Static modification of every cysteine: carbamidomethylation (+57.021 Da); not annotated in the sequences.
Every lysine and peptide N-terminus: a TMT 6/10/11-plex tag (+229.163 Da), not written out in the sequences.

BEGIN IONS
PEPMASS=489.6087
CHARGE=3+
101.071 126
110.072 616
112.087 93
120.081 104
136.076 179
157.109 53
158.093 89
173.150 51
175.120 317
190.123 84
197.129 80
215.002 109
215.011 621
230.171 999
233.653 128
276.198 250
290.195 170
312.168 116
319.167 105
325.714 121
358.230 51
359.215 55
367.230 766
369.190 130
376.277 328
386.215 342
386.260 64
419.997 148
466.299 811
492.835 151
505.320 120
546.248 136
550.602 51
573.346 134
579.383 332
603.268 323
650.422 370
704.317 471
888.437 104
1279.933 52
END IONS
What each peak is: 110.07 H immonium; 112.09 R-17 immonium; 157.11 y1-18; 158.09 y1-17; 175.12 y1; 230.17 intact tag; 233.65 b2^2; 290.20 b3^2; 312.17 y3-17; 325.71 b4^2; 367.23 b1; 369.19 y4-17; 386.22 y4; 466.30 b2; 546.25 y5; 579.38 b3; 603.27 y6; 650.42 b4; 704.32 y7; 888.44 y9
Match: HVLALTGCGPGR
Confidence: 0.99
Error: +1.1 ppm
Share of listed intensity explained: 69%
Bonds covered: 9 of 11
Order not shown by the fragments: G9-G11

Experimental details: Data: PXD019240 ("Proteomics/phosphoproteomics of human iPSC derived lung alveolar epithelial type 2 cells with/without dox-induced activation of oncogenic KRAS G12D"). The analysed material came from Homo sapiens. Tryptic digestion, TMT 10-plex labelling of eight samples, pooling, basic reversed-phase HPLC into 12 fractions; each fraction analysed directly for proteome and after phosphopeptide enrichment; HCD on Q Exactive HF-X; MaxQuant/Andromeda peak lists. Recorded for this sample: strain: iPSC line with NKX2-1 GFP and SFTPC tdTomato reporters; material: iPSC-derived alveolar epithelial type 2 cells; genotype: doxycycline-inducible KRAS G12D in AAVS1; extract: whole proteome; tmt mix: doxycycline vs vehicle. Enzymatic digestion was performed using trypsin. Tandem mass spectra were obtained on Q Exactive HF-X. Where isotope peaks gave a fragment's charge, it was converted to its singly charged m/z.